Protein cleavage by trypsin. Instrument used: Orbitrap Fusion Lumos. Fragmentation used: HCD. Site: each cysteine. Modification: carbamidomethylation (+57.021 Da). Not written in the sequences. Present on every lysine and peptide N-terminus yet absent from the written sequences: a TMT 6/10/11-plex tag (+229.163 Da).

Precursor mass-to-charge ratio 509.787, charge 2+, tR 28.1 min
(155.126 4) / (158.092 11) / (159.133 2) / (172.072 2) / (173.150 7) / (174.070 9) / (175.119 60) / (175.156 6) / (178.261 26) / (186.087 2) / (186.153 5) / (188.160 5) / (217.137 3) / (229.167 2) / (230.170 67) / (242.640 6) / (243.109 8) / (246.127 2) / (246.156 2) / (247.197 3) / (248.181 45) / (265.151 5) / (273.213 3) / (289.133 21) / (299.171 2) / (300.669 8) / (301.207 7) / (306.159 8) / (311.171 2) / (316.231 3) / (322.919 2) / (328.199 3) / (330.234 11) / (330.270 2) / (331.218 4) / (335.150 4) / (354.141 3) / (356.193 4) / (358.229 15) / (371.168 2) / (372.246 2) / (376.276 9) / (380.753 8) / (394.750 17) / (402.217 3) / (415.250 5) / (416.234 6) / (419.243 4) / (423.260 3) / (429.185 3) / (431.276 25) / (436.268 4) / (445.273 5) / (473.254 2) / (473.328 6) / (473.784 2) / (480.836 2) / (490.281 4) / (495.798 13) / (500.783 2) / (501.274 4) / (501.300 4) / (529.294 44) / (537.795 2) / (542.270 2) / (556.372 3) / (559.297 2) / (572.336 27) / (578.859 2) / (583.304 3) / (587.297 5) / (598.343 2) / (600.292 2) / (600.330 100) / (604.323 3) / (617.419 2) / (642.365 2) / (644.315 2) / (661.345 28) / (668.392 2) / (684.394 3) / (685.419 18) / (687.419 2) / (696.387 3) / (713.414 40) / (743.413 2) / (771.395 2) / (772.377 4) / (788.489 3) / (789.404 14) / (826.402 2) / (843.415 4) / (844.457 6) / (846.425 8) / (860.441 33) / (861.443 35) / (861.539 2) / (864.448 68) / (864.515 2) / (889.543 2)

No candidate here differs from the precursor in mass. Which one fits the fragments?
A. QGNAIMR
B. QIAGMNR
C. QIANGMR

A; QGNAIMR.

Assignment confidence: 99%
Peak assignments:
mz,ion
158.092,y1-17
175.119,y1
230.170,cleaved tag
243.109,int GNA
289.133,y2-17
299.171,int NAI
306.159,y2
330.234,a1
356.193,int GNAI
358.229,b1
402.217,y3-17
415.250,b2
419.243,y3
473.254,y4-17
490.281,y4
500.783,precursor-18(2+)
501.274,precursor-17(2+)
501.300,a3
529.294,b3
572.336,a4
583.304,b4-17
587.297,y5-17
600.330,b4
604.323,y5
644.315,y6-17
661.345,y6
685.419,a5
696.387,b5-17
713.414,b5
844.457,b6